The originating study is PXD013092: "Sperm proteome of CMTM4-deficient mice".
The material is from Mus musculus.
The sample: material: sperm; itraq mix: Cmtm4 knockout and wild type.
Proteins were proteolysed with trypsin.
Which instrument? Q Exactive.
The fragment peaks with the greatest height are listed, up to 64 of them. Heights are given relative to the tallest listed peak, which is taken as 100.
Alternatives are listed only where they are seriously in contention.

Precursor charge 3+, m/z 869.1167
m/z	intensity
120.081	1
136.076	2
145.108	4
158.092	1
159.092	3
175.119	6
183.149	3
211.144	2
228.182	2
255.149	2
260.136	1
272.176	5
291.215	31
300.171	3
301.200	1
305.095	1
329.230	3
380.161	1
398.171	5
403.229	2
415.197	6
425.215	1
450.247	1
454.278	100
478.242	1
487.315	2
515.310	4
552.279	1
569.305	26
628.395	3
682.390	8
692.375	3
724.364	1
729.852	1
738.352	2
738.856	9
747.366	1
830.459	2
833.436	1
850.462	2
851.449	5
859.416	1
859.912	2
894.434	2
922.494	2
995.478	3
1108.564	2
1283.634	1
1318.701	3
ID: (itraq4)-ALWLSDNQSQPLLTFQTDIDR
Match probability: 90%
Mods: an iTRAQ 4-plex tag on the N-terminus
Formula: C113[13C]3H181N30[15N]O37
Calculated monoisotopic mass: 2604.3306 Da
Error: -0.9 ppm
Intensity explained: 15%
Cleavages seen: 11 of 20
From protein: Leucine-rich repeat-containing protein 1 (Lrrc1, Q80VQ1)
Residues: 384-404
Residues the ladder does not order: A1-L2, S5-D6, N7-Q10, P11-L12, Q16-D18, I19-D20
Assignments:
120.081	1	immonium F
136.076	2	n/a
145.108	4	tag ion
158.092	1	y1-NH3
159.092	3	immonium W
175.119	6	y1
183.149	3	n/a
211.144	2	n/a
228.182	2	n/a
255.149	2	n/a
260.136	1	n/a
272.176	5	n/a
291.215	31	n/a
300.171	3	n/a
301.200	1	n/a
305.095	1	n/a
329.230	3	b2
380.161	1	n/a
398.171	5	n/a
403.229	2	y3
415.197	6	n/a
425.215	1	n/a
450.247	1	n/a
454.278	100	n/a
478.242	1	n/a
487.315	2	a3
515.310	4	b3
552.279	1	n/a
569.305	26	n/a
628.395	3	b4
682.390	8	n/a
692.375	3	n/a
724.364	1	n/a
729.852	1	n/a
738.352	2	n/a
738.856	9	n/a
747.366	1	y6
830.459	2	b6
833.436	1	n/a
850.462	2	n/a
851.449	5	n/a
859.416	1	n/a
859.912	2	n/a
894.434	2	y7
922.494	2	n/a
995.478	3	y8
1108.564	2	y9
1283.634	1	n/a
1318.701	3	y11